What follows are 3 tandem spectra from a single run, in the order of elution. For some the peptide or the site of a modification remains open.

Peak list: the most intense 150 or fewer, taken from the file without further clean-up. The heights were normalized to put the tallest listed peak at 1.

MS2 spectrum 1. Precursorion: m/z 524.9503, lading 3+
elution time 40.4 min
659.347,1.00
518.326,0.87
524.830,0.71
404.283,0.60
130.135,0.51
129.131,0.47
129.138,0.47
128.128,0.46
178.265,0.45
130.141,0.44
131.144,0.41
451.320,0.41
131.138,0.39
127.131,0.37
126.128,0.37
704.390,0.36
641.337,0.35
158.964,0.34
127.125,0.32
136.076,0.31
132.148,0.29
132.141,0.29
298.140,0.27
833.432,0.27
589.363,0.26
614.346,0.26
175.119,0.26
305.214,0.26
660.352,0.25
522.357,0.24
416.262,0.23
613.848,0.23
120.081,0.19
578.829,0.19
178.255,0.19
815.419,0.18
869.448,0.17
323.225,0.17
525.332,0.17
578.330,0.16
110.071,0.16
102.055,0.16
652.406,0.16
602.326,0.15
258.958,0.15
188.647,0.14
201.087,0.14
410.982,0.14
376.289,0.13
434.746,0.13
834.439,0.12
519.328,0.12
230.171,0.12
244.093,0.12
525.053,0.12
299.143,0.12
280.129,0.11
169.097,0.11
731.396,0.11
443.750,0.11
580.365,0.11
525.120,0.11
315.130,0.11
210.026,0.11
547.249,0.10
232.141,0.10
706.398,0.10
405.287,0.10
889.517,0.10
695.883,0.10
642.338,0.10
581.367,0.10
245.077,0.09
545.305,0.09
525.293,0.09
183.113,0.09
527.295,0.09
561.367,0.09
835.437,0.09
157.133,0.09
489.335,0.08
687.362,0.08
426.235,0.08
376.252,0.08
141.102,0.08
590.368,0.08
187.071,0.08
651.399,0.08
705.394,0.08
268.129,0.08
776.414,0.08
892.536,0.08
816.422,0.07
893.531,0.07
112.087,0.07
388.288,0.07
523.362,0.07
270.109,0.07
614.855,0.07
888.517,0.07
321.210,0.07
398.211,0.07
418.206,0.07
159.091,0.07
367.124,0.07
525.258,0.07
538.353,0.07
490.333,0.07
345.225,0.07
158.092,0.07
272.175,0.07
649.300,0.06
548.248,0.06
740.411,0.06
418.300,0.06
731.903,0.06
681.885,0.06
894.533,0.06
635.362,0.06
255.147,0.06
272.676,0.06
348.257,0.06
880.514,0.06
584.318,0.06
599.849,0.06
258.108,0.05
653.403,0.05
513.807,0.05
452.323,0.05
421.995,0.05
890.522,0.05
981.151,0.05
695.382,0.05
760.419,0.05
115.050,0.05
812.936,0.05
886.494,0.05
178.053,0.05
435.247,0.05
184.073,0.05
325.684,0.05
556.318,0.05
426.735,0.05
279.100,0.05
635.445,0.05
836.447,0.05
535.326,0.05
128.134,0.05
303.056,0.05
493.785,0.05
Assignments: no assignments
Ranked matches: not identified

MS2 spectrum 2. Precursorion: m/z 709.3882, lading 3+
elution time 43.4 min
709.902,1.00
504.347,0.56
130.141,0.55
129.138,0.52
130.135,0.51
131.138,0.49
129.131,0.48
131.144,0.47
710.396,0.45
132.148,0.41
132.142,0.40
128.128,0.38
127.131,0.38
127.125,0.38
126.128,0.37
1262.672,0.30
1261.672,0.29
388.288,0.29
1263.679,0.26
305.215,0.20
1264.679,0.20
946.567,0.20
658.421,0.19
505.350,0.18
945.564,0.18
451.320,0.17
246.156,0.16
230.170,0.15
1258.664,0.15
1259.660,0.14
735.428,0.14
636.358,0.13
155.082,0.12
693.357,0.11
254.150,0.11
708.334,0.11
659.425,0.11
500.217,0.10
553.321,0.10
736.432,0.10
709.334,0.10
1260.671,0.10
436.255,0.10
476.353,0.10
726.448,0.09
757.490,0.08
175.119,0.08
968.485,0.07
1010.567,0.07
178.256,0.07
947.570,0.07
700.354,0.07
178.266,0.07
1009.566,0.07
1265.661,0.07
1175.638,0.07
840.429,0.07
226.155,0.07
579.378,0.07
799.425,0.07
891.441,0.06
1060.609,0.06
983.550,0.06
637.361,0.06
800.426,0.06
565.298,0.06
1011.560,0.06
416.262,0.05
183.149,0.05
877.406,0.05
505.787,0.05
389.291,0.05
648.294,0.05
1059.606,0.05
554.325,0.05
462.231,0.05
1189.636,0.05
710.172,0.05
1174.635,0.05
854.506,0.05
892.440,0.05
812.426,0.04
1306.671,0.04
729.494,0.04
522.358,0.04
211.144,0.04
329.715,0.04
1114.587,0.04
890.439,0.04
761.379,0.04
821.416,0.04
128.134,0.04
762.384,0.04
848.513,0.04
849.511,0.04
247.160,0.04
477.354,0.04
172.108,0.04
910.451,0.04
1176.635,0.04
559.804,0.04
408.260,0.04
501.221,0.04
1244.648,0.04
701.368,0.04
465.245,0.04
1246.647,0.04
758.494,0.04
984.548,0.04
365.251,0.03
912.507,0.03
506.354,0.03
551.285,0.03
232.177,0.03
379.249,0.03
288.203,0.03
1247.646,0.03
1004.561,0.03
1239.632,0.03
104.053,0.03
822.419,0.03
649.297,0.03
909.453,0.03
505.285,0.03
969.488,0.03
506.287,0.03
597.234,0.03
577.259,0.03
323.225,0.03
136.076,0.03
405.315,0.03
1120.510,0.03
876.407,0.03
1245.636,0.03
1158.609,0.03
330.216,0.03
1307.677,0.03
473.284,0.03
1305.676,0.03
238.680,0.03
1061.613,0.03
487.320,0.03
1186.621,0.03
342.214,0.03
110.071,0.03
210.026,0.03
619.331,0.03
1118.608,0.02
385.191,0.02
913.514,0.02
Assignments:
175.119: y(1)
288.203: y(2)
416.262: y(3)
553.321: y(4)
700.354: y(5)
799.425: y(6)
912.507: y(7)
1009.566: y(8)
505.285: y(8)++
504.347: b(2)
658.421: b(4)
329.715: b(4)++
757.490: b(5)
379.249: b(5)++
636.358: y(5)-CH4SO
735.428: y(6)-CH4SO
848.513: y(7)-CH4SO
945.564: y(8)-CH4SO
473.284: y(8)-CH4SO++
1059.606: y(9)-CH4SO
1174.635: y(10)-CH4SO
1305.676: y(11)-CH4SO
487.320: b(2)-NH3
436.255: b(6)-NH3++
405.315: a(1)
476.353: a(2)
729.494: a(5)
254.150: internal PGV
385.191: internal PGVM
500.217: internal PGVMD
104.053: imm. M
110.071: imm. H
305.215: whole tag
126.128: reporter ion
127.125: reporter ion
127.131: reporter ion
128.128: reporter ion
128.134: reporter ion
129.131: reporter ion
129.138: reporter ion
130.135: reporter ion
130.141: reporter ion
131.138: reporter ion
131.144: reporter ion
132.142: reporter ion
132.148: reporter ion
330.216: b(4)++ M+1
477.354: a(2) M+1
501.221: internal PGVMD M+1
505.350: b(2) M+1
506.354: b(2) M+2
554.325: y(4) M+1
637.361: y(5)-CH4SO M+1
659.425: b(4) M+1
736.432: y(6)-CH4SO M+1
758.494: b(5) M+1
800.426: y(6) M+1
849.511: y(7)-CH4SO M+1
913.514: y(7) M+1
946.567: y(8)-CH4SO M+1
947.570: y(8)-CH4SO M+2
1010.567: y(8) M+1
1060.609: y(9)-CH4SO M+1
1061.613: y(9)-CH4SO M+2
1175.638: y(10)-CH4SO M+1
1176.635: y(10)-CH4SO M+2
Ranked matches: {"K(+304.21)APGVMDNPLVM(+15.99)HQLR": "98%"}
Chemical formula: C86[13C]7H157N25[15N]2O25S2
Matched intensity: 58%
From protein: Myosin-6 (Myh6, Q02566)
Taxon: Mus musculus

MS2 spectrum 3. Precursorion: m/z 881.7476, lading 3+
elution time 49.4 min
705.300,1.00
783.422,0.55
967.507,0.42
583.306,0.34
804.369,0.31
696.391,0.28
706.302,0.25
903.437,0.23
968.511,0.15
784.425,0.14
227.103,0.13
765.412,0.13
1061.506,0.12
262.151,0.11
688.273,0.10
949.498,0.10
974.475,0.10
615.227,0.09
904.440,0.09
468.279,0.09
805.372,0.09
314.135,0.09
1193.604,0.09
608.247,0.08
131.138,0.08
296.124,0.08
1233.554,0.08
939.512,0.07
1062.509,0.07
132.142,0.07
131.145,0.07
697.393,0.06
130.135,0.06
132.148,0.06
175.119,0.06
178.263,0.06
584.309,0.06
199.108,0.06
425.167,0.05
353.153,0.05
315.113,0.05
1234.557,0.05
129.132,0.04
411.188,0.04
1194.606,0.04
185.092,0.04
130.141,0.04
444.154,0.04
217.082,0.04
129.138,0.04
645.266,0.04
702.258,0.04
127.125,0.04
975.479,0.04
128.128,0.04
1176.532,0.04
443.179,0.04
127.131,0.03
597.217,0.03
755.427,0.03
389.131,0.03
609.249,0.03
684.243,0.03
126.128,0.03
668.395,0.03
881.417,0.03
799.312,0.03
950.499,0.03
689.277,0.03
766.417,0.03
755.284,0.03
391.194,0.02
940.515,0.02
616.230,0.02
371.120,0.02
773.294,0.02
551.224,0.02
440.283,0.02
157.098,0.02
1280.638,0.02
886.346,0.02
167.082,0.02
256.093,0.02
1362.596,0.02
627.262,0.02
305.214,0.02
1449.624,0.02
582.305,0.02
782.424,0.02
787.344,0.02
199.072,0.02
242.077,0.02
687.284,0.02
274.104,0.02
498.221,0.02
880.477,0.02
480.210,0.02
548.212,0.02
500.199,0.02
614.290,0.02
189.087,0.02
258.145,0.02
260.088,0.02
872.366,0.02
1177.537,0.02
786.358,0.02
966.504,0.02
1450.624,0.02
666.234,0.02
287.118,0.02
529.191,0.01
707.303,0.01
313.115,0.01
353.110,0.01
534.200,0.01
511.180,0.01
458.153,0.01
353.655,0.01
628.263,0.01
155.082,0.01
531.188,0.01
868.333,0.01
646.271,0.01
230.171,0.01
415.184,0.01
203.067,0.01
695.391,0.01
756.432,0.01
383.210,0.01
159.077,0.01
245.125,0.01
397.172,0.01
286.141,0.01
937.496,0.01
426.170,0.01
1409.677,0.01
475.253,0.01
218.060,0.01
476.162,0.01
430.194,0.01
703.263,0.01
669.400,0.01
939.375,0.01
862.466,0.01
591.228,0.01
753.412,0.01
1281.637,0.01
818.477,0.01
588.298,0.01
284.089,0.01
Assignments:
175.119: y(1)
262.151: y(2)
391.194: y(3)
551.224: y(4)
608.247: y(5)
705.300: y(6)
353.153: y(6)++
804.369: y(7)
903.437: y(8)
974.475: y(9)
1061.506: y(10)
1176.532: y(11)
1233.554: y(12)
1362.596: y(13)
1449.624: y(14)
468.279: b(1)
583.306: b(2)
696.391: b(3)
783.422: b(4)
967.507: b(6)
1193.604: b(8)
1280.638: b(9)
1409.677: b(10)
245.125: y(2)-NH3
534.200: y(4)-NH3
687.284: y(6)-H2O
688.273: y(6)-NH3
786.358: y(7)-H2O
787.344: y(7)-NH3
765.412: b(4)-H2O
862.466: b(5)-H2O
949.498: b(6)-H2O
440.283: a(1)
668.395: a(3)
755.427: a(4)
939.512: a(6)
881.417: p+++
155.082: internal PG
157.098: internal SP-CO
159.077: internal SA
167.082: internal SP-H2O
185.092: internal SP
189.087: internal ES-CO
199.072: internal ES-H2O
199.108: internal PE-CO
203.067: internal DS
217.082: internal ES
218.060: internal GC(+57.02)
227.103: internal PE
242.077: internal GDS-H2O
256.093: internal SEG-H2O
258.145: internal SAV
260.088: internal GDS
274.104: internal SEG
296.124: internal SPE-H2O
314.135: internal SPE
315.113: internal PGC(+57.02)
389.131: internal SEGD
411.188: internal PSPE
443.179: internal PESE
444.154: internal PGC(+57.02)E
498.221: internal PSPES
500.199: internal PESEG
531.188: internal PGC(+57.02)ES
615.227: internal PESEGD
627.262: internal PSPESE
305.214: whole tag
126.128: reporter ion
127.125: reporter ion
127.131: reporter ion
128.128: reporter ion
129.132: reporter ion
129.138: reporter ion
130.135: reporter ion
130.141: reporter ion
131.138: reporter ion
131.145: reporter ion
132.142: reporter ion
132.148: reporter ion
353.655: y(6)++ M+1
584.309: b(2) M+1
609.249: y(5) M+1
616.230: internal PESEGD M+1
628.263: internal PSPESE M+1
669.400: a(3) M+1
689.277: y(6)-NH3 M+1
697.393: b(3) M+1
706.302: y(6) M+1
707.303: y(6) M+2
756.432: a(4) M+1
766.417: b(4)-H2O M+1
784.425: b(4) M+1
805.372: y(7) M+1
904.440: y(8) M+1
940.515: a(6) M+1
950.499: b(6)-H2O M+1
968.511: b(6) M+1
975.479: y(9) M+1
1062.509: y(10) M+1
1177.537: y(11) M+1
1194.606: b(8) M+1
1234.557: y(12) M+1
1281.637: b(9) M+1
1450.624: y(14) M+1
Ranked matches: {"(+304.21)-YDISPSPESEGDSAVVPGC(+57.02)ESR picked at isotope +1": "99%"}
Chemical formula: C104[13C]7H173N27[15N]2O43S
Matched intensity: 90%
From protein: Beta-taxilin (Txlnb, Q8VBT1)
Taxon: Mus musculus

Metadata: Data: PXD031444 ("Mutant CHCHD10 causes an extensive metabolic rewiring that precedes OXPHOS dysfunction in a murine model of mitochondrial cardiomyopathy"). The sample derives from Mus musculus. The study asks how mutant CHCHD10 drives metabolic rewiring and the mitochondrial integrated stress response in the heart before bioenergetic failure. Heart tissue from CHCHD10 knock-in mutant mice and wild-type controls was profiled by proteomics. Conditions of this sample: material: heart. Protease for the digest: trypsin. The spectra come from Orbitrap Fusion Lumos, and fragmentation was by HCD.